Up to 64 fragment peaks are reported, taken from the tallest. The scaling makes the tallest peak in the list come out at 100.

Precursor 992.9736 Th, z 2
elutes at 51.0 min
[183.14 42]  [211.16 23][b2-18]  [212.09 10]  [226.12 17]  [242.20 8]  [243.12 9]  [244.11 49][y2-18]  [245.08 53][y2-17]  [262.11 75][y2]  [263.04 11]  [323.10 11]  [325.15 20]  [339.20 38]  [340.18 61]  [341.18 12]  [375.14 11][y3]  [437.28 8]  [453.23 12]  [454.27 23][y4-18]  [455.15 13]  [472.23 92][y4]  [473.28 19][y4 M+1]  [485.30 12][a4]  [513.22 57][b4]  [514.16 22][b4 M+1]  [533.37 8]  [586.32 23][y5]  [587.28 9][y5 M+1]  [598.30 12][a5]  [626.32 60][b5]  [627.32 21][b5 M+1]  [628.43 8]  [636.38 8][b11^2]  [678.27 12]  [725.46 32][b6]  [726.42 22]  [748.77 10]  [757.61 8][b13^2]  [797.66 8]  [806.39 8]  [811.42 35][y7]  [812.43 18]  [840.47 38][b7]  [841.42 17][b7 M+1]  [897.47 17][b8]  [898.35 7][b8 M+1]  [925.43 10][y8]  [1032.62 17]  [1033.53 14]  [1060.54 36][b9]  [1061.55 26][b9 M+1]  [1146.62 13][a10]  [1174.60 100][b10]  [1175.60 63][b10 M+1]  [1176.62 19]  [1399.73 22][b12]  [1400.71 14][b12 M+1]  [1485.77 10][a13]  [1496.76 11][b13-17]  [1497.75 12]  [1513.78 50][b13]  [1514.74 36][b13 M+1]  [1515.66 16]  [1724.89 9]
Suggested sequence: DIFHIVDGYNPQNPIQD (confidence 99%)
Mods: none | Chemical formula: C89H129N23O29 | Error: -0.0 ppm | Intensity explained: 71% | Backbone bonds with an ion: 12 of 16 | Protein match: Extracellular solute-binding protein family 1 (Ccel_2112, B8I424) | Precursor neutral mass: 1983.933 Da | Peptide ends: one end was not made by the enzyme

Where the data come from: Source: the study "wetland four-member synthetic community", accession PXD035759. Sample details: organism: Ruminiclostridium cellulolyticum + Desulfovibrio vulgaris + Methanospirillum hungatei + Methanosaeta concilii; strain: H10 + Hildenborough + JF-1 + GP6; material: cells (quad-culture cell pellet); medium: modified VM medium with 10 g/L cellulose. For digestion, trypsin was used. Recorded with HCD fragmentation (instrument: LTQ Orbitrap Elite). The fragment scans are low resolution (about ±0.5 m/z).